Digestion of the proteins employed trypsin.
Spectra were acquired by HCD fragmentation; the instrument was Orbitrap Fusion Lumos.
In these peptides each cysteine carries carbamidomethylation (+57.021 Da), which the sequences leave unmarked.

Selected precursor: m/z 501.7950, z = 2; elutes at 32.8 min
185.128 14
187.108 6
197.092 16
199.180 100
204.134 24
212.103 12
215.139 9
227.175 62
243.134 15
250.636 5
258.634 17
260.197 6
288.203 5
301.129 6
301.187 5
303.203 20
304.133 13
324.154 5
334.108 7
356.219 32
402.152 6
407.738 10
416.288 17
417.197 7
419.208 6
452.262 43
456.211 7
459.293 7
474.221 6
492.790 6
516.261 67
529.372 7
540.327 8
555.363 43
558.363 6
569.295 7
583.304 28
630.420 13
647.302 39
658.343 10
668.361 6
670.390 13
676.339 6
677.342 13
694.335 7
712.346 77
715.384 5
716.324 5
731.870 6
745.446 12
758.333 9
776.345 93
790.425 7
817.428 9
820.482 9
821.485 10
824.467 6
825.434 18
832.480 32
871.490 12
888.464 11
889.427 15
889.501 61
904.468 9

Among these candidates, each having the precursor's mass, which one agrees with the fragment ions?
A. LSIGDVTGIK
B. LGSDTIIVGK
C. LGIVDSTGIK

B
Tally of matched b and y ions: 2 for A, 9 for B and 3 for C.

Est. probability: 0.99
Marked peaks:
187.108 y2-NH3
204.134 y2
303.203 y3
407.738 y8-H2O^2+
416.288 y4
417.197 internal SDTI
456.211 b5-H2O
474.221 b5
492.790 precursor-H2O^2+
529.372 y5
569.295 b6-H2O
630.420 y6
745.446 y7
832.480 y8
871.490 y9-H2O
889.501 y9
Likely co-fragmented peptide: ILEMPPM(ox)R [z=2] - b2 227.175, b3 356.219, y3 419.208, y4 516.261, y5 647.302, y6 776.345, y7 889.427